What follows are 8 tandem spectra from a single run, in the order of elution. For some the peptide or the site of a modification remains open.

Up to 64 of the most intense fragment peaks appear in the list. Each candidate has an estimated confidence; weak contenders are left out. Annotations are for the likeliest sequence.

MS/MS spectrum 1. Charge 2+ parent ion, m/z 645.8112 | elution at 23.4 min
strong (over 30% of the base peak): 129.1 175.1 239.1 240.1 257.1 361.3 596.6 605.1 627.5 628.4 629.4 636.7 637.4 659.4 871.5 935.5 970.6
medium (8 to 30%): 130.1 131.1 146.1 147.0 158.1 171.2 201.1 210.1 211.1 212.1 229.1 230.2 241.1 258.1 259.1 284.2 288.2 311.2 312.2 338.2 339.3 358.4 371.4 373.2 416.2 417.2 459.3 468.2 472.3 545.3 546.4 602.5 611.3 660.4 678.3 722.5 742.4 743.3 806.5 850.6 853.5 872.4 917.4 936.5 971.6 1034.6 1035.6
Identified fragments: 175.1 (y1); 288.2 (y2); 1034.6 (y8); 257.1 (b3); 371.4 (b4); 158.1 (y1-NH3); 239.1 (b3-H2O); 240.1 (b3-NH3); 611.3 (b6-H2O); 229.1 (a3); 636.7 (precursor-H2O++); 1035.6 (y8 isotope)
First choice: AKGNEEC[Carbamidomethyl]VDLR (0.70)

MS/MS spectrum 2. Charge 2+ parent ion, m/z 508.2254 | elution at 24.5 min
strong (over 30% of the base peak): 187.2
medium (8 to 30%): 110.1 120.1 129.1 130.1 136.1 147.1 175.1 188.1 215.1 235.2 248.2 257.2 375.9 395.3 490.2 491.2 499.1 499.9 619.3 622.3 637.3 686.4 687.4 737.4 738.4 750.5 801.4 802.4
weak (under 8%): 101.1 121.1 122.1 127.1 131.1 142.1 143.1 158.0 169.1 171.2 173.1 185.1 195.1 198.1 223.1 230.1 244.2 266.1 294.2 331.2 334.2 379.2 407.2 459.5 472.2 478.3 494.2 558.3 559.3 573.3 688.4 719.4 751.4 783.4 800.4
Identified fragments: 147.1 (y1); 248.2 (y2); 395.3 (y3); 558.3 (y4); 686.4 (y6); 801.4 (y7); 215.1 (b2); 129.1 (y1-H2O); 783.4 (y7-H2O); 187.2 (a2); 499.1 (precursor-H2O++); 136.1 (immonium Y); 802.4 (y7 isotope)
First choice: DVDGAYM[Oxidation]TK (0.90)
Calculated mass: 1014.4328 Da | Backbone bonds with an ion: 6 of 8

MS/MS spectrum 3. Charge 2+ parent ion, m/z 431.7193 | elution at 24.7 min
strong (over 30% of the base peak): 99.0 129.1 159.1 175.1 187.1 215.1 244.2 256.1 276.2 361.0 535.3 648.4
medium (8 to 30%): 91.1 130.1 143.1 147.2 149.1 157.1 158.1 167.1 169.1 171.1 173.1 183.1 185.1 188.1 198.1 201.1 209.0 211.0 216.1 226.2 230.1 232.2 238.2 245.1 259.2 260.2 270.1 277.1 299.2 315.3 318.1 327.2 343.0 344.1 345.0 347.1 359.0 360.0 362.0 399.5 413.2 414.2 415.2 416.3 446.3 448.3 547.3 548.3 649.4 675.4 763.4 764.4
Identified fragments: 175.1 (y1); 276.2 (y2); 448.3 (y4); 535.3 (y5); 648.4 (y6); 763.4 (y7); 215.1 (b2); 187.1 (a2); 259.2 (y2-NH3 or y5-H2O++); 649.4 (y6 isotope); 764.4 (y7 isotope)
First choice: VDLSGDTR (0.95)
Calculated mass: 861.4192 Da | Backbone bonds with an ion: 6 of 7

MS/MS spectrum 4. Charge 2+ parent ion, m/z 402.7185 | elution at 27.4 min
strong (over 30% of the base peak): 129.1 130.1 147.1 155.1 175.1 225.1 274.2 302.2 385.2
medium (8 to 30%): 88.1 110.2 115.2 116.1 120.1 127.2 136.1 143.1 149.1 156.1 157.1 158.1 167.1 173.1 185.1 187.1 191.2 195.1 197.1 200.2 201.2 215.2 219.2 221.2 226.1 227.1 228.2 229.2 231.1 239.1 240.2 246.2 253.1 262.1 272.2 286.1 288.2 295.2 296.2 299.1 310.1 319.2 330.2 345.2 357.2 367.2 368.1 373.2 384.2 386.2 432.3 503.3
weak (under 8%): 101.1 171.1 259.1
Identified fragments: 175.1 (y1); 262.1 (y2); 319.2 (y3); 432.3 (y4); 274.2 (y5++); 373.2 (b3); 345.2 (a3)
First choice: EKDLGSR (0.60)

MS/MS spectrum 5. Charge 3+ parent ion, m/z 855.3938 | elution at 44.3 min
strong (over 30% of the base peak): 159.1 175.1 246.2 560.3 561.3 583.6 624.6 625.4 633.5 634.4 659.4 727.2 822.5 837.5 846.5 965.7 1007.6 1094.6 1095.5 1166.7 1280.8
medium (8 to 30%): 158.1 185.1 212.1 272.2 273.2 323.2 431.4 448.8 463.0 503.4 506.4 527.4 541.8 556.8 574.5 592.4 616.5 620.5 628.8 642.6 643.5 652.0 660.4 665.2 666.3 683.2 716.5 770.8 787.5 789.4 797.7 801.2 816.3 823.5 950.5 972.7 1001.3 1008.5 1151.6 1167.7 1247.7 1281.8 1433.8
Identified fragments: no ion series assigned
First choice: unidentified

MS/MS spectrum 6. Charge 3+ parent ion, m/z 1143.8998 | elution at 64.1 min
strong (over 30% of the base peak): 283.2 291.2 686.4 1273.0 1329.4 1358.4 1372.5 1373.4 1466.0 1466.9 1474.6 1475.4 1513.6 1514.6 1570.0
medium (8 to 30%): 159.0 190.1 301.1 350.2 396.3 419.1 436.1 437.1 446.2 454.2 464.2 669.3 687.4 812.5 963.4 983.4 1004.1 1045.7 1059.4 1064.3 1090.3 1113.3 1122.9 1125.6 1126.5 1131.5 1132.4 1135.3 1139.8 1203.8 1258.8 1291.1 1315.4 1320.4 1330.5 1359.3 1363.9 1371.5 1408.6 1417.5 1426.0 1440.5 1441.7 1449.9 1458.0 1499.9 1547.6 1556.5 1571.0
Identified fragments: no ion series assigned
First choice: unknown

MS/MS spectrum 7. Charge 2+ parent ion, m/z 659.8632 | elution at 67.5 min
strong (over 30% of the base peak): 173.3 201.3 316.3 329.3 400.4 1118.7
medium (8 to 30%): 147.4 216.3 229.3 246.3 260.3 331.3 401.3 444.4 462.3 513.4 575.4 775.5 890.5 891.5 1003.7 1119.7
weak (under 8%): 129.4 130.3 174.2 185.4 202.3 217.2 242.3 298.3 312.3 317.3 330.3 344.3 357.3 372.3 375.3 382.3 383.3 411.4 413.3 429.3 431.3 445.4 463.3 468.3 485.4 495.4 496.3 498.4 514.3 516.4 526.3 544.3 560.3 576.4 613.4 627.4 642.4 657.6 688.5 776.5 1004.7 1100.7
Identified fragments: 147.4 (y1); 463.3 (y3); 1118.7 (y9); 201.3 (b2); 329.3 (b3); 444.4 (b4); 642.4 (b6); 544.3 (y4-H2O); 1100.7 (y9-H2O); 312.3 (b3-NH3); 173.3 (a2); 1119.7 (y9 isotope)
First choice: LSKDVVDVC[Carbamidomethyl]RK (0.50)

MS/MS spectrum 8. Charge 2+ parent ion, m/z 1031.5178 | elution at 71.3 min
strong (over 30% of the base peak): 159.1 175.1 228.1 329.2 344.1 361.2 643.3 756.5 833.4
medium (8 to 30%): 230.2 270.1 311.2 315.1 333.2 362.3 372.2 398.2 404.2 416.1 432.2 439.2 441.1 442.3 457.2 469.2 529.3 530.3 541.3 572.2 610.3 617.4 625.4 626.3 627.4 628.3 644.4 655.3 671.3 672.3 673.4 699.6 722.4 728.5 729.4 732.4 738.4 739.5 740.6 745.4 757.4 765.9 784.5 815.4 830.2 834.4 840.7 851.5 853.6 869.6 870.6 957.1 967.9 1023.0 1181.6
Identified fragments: no ion series assigned
First choice: no confident match

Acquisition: The sample is from Trypanosoma brucei. Protein cleavage by trypsin. Acquisition details: instrument Orbitrap Fusion Lumos, fragmentation HCD. Fragment tolerance: 0.5 m/z.